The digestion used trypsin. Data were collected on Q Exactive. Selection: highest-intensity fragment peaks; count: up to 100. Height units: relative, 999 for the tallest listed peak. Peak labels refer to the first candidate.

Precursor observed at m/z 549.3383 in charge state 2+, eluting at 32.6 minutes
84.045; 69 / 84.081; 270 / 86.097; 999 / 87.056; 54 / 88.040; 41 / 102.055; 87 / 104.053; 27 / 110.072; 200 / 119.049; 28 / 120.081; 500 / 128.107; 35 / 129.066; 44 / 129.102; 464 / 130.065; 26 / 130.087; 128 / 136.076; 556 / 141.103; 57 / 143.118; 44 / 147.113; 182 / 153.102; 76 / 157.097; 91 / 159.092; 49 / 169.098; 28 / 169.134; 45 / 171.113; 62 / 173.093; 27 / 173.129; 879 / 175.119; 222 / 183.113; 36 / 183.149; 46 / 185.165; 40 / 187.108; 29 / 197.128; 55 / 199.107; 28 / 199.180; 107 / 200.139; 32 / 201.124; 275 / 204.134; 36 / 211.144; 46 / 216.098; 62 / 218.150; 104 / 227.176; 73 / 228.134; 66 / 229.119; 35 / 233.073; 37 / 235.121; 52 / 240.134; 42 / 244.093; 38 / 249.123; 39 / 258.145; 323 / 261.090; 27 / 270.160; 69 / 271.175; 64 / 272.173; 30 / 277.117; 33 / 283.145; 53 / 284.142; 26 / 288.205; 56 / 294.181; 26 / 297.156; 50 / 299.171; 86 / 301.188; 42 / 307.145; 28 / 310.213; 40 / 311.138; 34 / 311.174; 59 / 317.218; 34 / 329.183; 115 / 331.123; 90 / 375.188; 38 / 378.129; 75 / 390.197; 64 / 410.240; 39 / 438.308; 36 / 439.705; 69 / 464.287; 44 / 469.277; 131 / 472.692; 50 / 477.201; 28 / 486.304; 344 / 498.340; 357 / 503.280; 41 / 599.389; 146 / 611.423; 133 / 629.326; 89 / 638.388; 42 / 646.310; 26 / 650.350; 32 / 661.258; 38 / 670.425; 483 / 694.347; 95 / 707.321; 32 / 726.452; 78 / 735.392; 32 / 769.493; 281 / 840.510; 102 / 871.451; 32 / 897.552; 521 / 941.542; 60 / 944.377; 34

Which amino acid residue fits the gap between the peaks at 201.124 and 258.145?
The residue mass of glycine (G) is 57.021, which matches the gap of 57.021.

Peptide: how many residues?
Residues: 11.

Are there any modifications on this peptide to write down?
None to report.

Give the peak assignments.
[(175.119, "y1+"), (288.205, "y2+"), (486.304, "y4+"), (599.389, "y5+"), (670.425, "y6+"), (769.493, "y7+"), (897.552, "y9+"), (201.124, "b2+"), (258.145, "b3+"), (329.183, "b4+"), (271.175, "y2-NH3+"), (469.277, "y4-NH3+"), (183.113, "b2-H2O+"), (240.134, "b3-H2O+"), (311.174, "b4-H2O+"), (410.240, "b5-H2O+"), (173.129, "a2+"), (301.188, "a4+"), (129.066, "GA internal"), (143.118, "IG-CO internal"), (171.113, "IG internal"), (183.149, "IP-CO internal"), (199.107, "PT internal"), (211.144, "IP internal"), (228.134, "GAV internal"), (299.171, "GAVA internal"), (86.097, "imm(L/I)")]

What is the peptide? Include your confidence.
SIGAVAIPTLR, probability 0.99

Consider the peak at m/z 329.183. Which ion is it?
The peak at m/z 329.183 comes from b4+, that is, the first 4 residues (SIGA), charge 1+.

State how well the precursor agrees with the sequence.
Since the calculated m/z is 549.3375, the error works out to +1.5 ppm.

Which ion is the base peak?
The ion observed at m/z 86.097 is imm(L/I). It represents the immonium ion of leucine or isoleucine.

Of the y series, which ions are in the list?
y1, y2, y4, y5, y6, y7 and y9.